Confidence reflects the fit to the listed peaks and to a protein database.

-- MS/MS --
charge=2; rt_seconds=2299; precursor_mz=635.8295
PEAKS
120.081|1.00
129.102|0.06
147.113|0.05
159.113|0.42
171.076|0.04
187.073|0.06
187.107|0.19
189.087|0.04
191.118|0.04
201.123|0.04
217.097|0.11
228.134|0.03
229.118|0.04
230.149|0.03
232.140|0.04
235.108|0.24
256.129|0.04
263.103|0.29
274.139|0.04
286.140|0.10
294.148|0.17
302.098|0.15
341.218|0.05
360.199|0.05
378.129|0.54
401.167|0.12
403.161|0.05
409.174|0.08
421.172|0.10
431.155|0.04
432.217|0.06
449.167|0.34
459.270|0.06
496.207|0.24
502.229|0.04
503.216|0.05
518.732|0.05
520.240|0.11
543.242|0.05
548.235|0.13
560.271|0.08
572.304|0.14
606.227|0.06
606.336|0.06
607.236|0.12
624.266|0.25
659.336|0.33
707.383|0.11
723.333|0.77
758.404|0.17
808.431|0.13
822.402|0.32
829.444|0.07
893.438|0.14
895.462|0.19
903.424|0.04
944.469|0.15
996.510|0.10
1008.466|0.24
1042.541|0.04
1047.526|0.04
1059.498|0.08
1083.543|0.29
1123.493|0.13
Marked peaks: 120.08 = imm(F), 159.11 = a2, 1083.54 = y10, 895.46 = y8, 187.11 = b2, 808.43 = y7, 707.38 = y6, 996.51 = y9, 606.34 = y5, 459.27 = y4, 360.20 = y3, 232.14 = y2, 274.14 = b3, 256.13 = b3-H2O
Putative peptide: SVSTSTTFVQGR with an M+1 precursor
Certainty: 90%
Runners-up: none
Molecular formula: C53H88N16O20; Theoretical neutral mass: 1268.6361 Da; Explained intensity: 29%; Precursor neutral mass: 1269.644 Da (M+1 peak)

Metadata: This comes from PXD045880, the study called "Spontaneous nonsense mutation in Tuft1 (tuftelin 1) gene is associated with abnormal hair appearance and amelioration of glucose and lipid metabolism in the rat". Species: Rattus norvegicus. Sample conditions: strain: BXH6 recombinant inbred; material: liver; genotype: Tuft1 nonsense mutant. Proteins were subjected to digestion with trypsin. Which instrument and fragmentation? Orbitrap Exploris 480 and HCD.